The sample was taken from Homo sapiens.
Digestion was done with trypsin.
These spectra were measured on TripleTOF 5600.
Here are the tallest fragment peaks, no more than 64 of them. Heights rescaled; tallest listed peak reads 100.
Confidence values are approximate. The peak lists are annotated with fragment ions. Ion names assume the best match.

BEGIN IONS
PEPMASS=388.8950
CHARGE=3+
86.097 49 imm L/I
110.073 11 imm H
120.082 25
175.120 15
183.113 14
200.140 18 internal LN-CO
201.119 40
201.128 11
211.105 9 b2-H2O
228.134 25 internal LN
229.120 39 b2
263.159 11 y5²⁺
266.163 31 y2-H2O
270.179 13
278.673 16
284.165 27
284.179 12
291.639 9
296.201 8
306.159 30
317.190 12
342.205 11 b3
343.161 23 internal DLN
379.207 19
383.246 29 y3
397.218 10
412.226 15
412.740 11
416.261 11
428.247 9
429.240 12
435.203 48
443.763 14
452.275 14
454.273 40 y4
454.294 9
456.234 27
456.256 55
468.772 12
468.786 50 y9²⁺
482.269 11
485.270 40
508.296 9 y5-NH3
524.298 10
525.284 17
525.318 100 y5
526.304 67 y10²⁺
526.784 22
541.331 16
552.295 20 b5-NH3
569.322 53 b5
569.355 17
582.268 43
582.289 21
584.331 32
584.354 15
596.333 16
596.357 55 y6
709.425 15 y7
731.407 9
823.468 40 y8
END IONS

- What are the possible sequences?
  #1 LDLNLAAAVHK	99%

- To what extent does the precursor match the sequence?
  -2.6 ppm, based on a calculated m/z of 388.8960.